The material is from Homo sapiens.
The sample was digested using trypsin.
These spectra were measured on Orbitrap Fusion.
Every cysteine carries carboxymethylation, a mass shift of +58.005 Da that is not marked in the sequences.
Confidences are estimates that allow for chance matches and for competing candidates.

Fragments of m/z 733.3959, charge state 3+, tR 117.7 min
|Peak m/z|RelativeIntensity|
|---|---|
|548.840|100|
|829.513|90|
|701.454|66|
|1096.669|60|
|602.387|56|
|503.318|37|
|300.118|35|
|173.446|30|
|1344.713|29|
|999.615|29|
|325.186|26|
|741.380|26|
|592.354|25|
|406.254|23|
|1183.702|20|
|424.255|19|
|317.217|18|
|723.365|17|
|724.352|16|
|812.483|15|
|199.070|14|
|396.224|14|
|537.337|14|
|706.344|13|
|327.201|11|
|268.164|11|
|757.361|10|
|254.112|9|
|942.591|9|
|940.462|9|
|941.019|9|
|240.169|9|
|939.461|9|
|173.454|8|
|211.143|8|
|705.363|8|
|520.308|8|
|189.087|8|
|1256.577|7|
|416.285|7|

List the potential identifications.
DTTPLNVLCSPGIQVVSVGIK - secure

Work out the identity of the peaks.
548.840 [y11++]; 829.513 [y8]; 701.454 [y7]; 1096.669 [y11]; 602.387 [y6]; 503.318 [y5]; 300.118 [b3-H2O]; 1344.713 [y13]; 999.615 [y10]; 325.186 [PLN internal]; 741.380 [b7]; 592.354 [y12++]; 406.254 [y8-H2O++]; 1183.702 [y12]; 424.255 [PLNV internal]; 317.217 [y3]; 723.365 [b7-H2O]; 724.352 [b7-NH3]; 812.483 [y8-NH3]; 199.070 [b2-H2O]; 396.224 [PGIQ internal]; 537.337 [PLNVL internal]; 327.201 [LNV internal]; 268.164 [PGI internal]; 942.591 [y9]; 941.019 [y18++]; 211.143 [PL internal]; 189.087 [a2]; 1256.577 [b12]; 416.285 [y4]

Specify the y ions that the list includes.
y3, y4, y5, y6, y7, y8, y9, y10, y11, y12, y13 and y18.